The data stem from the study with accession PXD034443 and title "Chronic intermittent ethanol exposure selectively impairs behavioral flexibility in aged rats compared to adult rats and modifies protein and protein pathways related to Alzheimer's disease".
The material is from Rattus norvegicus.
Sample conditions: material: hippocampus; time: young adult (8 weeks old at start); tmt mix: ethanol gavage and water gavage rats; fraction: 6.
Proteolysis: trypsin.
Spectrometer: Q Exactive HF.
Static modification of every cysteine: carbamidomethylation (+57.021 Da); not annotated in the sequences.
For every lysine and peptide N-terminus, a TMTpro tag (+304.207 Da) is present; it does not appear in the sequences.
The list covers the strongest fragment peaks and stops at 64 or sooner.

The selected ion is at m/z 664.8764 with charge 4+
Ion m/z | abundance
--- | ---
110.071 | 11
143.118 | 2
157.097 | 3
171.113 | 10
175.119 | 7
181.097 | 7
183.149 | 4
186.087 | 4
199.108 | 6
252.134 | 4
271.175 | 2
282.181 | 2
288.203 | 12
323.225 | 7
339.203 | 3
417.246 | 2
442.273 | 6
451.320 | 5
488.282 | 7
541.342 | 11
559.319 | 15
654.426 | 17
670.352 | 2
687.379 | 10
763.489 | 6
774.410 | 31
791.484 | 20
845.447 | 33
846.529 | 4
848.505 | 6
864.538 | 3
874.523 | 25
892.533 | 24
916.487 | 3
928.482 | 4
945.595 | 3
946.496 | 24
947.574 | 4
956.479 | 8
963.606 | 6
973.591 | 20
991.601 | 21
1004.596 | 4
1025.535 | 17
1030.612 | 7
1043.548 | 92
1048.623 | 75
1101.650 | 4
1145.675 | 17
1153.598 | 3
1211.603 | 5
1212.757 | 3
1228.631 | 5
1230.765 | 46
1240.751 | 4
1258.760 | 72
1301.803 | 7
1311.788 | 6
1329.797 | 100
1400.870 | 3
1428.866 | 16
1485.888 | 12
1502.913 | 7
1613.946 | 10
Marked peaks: {"y1": 175.119, "y2": 288.203, "y3": 417.246, "y4": 488.282, "y5": 559.319, "y6": 687.379, "y7": 774.410, "y8": 845.447, "y9": 946.496, "y10": 1043.548, "y12": 1228.631, "b1": 442.273, "b2": 541.342, "b2 2+": 271.175, "b3": 654.426, "b4": 791.484, "b5": 892.533, "b6": 991.601, "b7": 1048.623, "b8": 1145.675, "b9": 1258.760, "b10": 1329.797, "b11": 1428.866, "b12": 1485.888, "b13": 1613.946, "y6-NH3": 670.352, "y9-H2O": 928.482, "y10-H2O": 1025.535, "y11-H2O": 1153.598, "y12-NH3": 1211.603, "b5-H2O": 874.523, "b6-H2O": 973.591, "b7-H2O": 1030.612, "b9-H2O": 1240.751, "b10-H2O": 1311.788, "a4": 763.489, "a5": 864.538, "a6": 963.606, "a9": 1230.765, "a10": 1301.803, "a11": 1400.870, "int(AV-CO)": 143.118, "int(VG)": 157.097, "int(AV)": 171.113, "int(PT-H2O)": 181.097, "int(GQ)": 186.087, "int(PT)": 199.108, "int(PIA)": 282.181, "int(GPIA)": 339.203, "imm H": 110.071}
Top hit: HVIHTVGPIAVGQPTASQAAELR, secure
Mods: only the fixed ones
Precursor mass error: -0.6 ppm
Explained intensity: 93%
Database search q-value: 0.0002